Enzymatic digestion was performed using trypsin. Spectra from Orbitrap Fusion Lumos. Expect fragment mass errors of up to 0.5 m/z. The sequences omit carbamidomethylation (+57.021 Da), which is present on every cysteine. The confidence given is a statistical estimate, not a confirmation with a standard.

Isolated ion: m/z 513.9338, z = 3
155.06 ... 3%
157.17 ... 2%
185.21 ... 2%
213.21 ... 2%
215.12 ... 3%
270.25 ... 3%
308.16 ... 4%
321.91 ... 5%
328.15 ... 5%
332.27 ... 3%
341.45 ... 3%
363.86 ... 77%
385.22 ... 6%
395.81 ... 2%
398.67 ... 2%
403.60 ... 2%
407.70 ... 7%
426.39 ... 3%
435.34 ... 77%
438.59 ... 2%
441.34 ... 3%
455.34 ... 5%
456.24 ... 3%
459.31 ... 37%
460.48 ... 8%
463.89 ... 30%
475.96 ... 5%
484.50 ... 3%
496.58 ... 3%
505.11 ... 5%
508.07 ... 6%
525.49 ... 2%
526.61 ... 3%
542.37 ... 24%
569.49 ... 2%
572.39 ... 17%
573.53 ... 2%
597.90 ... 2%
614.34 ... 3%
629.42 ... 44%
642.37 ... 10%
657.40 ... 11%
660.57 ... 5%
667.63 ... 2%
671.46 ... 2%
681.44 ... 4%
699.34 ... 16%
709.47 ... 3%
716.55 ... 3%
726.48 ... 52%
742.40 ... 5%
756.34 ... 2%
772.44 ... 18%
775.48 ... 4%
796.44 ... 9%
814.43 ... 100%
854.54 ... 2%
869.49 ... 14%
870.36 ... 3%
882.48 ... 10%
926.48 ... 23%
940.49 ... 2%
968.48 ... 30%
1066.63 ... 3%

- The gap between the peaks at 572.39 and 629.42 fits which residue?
  Subtraction gives 57.03, which matches the residue mass of glycine (G) (57.02).

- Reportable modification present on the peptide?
  Nope.

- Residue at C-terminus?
  It is arginine (R).

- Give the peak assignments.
  814.43 b8; 363.86 y7 2+; 726.48 y7; 629.42 y6; 459.31 y4; 968.48 b10; 572.39 y5; 699.34 b7; 642.37 b6; 796.44 b8-H2O; 460.48 y4 iso1; 407.70 b8 2+; 614.34 a6; 709.47 y7-NH3; 270.25 b2; 573.53 y5 iso1; 157.17 y1-H2O

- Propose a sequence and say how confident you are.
  * LRDAGEGDPGLGQVR - secure, 99%

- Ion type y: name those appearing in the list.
  y4, y5, y6 and y7.

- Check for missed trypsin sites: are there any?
  Cleavage was missed after R2, for a total of 1.

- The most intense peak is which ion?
  The ion at m/z 814.43 is b8, corresponding to the first 8 residues (LRDAGEGD), charge 1+.

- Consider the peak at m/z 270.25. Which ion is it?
  m/z 270.25 is identified as b2, representing the first 2 residues (LR), charge 1+.